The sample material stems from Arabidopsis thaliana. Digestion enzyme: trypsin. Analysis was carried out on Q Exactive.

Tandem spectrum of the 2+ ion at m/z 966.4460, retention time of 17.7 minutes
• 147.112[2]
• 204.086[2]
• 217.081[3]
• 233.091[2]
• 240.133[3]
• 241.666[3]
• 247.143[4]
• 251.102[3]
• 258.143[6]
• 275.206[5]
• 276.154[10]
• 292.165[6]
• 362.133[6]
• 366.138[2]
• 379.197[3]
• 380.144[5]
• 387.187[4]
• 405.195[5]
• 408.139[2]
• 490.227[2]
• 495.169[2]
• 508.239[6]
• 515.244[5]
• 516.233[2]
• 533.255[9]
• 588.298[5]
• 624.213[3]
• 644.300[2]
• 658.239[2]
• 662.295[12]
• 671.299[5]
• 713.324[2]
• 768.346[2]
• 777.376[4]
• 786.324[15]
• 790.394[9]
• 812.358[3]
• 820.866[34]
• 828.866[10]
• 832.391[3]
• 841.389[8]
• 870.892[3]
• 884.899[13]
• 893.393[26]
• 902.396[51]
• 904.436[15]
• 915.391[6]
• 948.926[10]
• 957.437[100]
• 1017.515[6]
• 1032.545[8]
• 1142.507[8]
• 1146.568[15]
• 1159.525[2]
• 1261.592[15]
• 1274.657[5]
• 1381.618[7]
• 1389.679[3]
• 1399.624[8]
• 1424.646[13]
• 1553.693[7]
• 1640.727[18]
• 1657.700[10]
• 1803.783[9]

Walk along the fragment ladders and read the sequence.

Precursor: m/z 966.4460; charge: 2+; neutral mass: 1930.877 Da.

y ions, from the C-terminus, starting at water plus a proton (19.018):
y1 147.112: +128.094 = K
y2 276.154: +129.042 = E
y3 405.195: +129.041 = E
y4 533.255: +128.060 = Q
y5 662.295: +129.040 = E
y6 790.394: +128.099 = K
y7 904.436: +114.042 = N
y8 1017.515: +113.079 = L/I
y9 1146.568: +129.053 = E
y10 1261.592: +115.024 = D
y11 1424.646: +163.054 = Y
y12 1553.693: +129.047 = E
y13 1640.727: +87.034 = S
y14 1803.783: +163.056 = Y
What remains between the final y ion and the whole peptide (MH+)? 128.10 = K

b series, N-terminal residue first, counted from a proton (1.007):
b2 292.165: +291.158 = possibly K + Y
b3 379.197: +87.032 = S
b4 508.239: +129.042 = E
b5 671.299: +163.060 = Y
b6 786.324: +115.025 = D
b? 1142.507: +356.183 = unidentified residues

Matched peptide: KYSEYDEINKEQEEK. Calculated mass: 1930.880 Da. The steps do not tell L from I, so the letters chosen there are not shown by the ladders.

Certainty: almost certain, 99%
Assignments:
precursor-H2O^2+	957.437
y14^2+	902.396
y13^2+	820.866
b14^2+	893.393
y13	1640.727
y9	1146.568
y10	1261.592
y7	904.436
b6	786.324
y11	1424.646
y5	662.295
b13^2+	828.866
y2	276.154
y14	1803.783
y6	790.394
y4	533.255
b9	1142.507
b11	1399.624
y12	1553.693
b11-H2O	1381.618
b4	508.239
y8	1017.515
internal-YSE-H2O	362.133
y2-H2O	258.143
b2	292.165
y3	405.195
b5	671.299
y4-H2O	515.244
internal-YSE	380.144
y3-H2O	387.187
b3	379.197
internal-SE	217.081
internal-YS	251.102
y13-NH3^2+	812.358
b4-H2O	490.227
y1	147.112
internal-YS-H2O	233.091
y4-NH3	516.233
y12-H2O^2+	768.346
internal-EYD	408.139
internal-SEYD	495.169